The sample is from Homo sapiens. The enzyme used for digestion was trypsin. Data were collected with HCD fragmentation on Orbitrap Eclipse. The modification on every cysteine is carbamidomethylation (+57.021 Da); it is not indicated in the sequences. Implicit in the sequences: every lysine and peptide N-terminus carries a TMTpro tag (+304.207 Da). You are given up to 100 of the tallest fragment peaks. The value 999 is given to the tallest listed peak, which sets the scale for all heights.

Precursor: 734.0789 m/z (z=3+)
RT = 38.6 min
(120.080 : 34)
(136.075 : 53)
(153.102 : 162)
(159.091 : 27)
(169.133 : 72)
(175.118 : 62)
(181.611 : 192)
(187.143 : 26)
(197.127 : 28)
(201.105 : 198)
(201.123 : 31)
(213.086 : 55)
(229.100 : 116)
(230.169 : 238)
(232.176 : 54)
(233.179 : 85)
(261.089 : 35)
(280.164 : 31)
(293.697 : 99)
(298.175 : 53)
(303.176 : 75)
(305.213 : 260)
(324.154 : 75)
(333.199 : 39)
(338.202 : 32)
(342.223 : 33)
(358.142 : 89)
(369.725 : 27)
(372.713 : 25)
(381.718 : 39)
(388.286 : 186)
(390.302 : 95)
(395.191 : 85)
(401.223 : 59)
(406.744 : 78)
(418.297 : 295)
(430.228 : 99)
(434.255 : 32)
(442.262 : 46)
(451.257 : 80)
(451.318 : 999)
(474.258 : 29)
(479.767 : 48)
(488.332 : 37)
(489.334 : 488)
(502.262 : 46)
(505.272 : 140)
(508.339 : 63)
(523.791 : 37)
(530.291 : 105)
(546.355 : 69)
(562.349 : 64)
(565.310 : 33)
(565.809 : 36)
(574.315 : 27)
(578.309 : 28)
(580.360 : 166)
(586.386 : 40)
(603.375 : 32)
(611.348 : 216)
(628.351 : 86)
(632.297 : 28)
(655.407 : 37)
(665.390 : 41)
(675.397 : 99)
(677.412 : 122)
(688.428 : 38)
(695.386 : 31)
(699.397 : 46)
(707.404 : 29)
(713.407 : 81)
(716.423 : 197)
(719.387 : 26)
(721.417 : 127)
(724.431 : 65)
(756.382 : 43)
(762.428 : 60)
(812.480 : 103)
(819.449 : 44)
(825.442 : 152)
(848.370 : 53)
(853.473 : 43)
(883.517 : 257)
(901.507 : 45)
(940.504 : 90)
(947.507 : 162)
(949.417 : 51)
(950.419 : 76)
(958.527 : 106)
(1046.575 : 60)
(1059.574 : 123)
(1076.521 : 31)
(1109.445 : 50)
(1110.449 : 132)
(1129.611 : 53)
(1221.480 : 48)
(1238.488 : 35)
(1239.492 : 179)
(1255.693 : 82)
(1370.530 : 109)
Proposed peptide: LQESGQVTISELCK
How sure: high
Other possibilities: none in contention
Chemical formula: C82[13C]14H164N20[15N]4O31S | Theoretical neutral mass: 2199.2066 Da | Error: +3.7 ppm | Protein's organism: Homo sapiens | Neutral mass: 2199.215 Da | Order not shown by the fragments: T8-I9
What each peak is: whole tag 305.213, a1 390.302, b1 418.297, internal QVTI 442.262, y1 451.318, b2 546.355, y2 611.348, b3 675.397, y3-NH3 707.404, y3 724.431, b4 762.428, b5 819.449, y4 853.473, y5 940.504, b6 947.507, b7 1046.575, b8-H2O 1129.611